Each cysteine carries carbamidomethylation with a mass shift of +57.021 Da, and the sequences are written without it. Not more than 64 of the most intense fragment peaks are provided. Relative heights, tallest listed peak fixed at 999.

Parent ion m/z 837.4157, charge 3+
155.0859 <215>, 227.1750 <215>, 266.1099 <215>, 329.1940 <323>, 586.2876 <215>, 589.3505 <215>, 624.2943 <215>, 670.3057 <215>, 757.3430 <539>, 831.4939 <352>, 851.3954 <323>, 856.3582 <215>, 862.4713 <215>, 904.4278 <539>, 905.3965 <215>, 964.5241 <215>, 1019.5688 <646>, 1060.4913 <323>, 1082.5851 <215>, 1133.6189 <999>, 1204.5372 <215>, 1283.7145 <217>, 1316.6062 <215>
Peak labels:
329.1940  y3
670.3057  y6
757.3430  y7
851.3954  b7
904.4278  y8
1060.4913  y10
1204.5372  y12
Proposed peptides:
1) DEELHQVLTQIGSGVFSPEDPGR (prob. 90%)
PTMs: none
Elemental formula: C108H168N30O39
Monoisotopic mass: 2509.2085 Da
Bonds covered: 7 of 22
Species: Escherichia coli
Neutral mass: 2509.225 Da
Order not shown by the fragments: D1-V7, L8-I11, G12-S13, G14-V15, P18-D20, P21-R23

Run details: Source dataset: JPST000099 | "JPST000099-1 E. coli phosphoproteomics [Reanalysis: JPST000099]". Source species: Escherichia coli. Sample conditions: extract: phosphopeptide enrichment. Enzyme used for proteolysis: trypsin. Data were collected on TripleTOF 5600.